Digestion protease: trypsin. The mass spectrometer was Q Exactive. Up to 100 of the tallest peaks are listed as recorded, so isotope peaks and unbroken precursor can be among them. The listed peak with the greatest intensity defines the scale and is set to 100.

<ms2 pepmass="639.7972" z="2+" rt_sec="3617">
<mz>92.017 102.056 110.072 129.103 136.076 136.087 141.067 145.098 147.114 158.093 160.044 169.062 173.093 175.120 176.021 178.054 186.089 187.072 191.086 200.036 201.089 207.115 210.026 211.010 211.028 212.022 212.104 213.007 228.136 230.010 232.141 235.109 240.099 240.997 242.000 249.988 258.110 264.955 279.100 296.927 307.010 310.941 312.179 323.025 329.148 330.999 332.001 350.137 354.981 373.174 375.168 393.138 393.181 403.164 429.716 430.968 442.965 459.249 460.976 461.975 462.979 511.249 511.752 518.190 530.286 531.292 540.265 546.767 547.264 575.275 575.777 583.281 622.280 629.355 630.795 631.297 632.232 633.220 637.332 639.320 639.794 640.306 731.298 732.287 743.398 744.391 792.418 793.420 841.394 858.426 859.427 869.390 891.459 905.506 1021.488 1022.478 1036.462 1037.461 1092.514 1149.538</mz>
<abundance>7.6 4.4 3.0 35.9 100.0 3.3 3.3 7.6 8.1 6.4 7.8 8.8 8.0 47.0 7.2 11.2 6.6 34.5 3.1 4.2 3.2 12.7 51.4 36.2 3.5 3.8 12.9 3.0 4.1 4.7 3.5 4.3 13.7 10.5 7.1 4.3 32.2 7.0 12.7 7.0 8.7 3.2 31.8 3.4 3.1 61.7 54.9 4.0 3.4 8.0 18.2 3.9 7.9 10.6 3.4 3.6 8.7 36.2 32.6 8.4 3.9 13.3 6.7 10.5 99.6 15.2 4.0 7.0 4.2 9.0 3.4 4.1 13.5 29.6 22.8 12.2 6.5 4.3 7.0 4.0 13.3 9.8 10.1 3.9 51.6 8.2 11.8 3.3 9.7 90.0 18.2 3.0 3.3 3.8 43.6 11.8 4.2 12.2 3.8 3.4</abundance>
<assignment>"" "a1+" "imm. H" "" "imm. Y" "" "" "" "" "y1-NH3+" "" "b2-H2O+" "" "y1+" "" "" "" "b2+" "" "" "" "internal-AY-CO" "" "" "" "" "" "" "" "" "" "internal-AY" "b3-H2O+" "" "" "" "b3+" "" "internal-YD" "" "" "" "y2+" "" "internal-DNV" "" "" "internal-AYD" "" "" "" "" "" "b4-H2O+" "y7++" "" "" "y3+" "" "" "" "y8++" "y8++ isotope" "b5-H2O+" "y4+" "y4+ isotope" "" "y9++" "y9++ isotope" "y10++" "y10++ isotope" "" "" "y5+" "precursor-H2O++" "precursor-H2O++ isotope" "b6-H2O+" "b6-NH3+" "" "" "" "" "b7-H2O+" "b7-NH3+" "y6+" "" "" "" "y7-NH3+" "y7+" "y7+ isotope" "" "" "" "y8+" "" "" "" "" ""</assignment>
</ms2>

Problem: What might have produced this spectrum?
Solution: EGAYDNVAFHR
Conf.: firm, 99%
Competing matches: none in contention

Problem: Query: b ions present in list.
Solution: b2 and b3.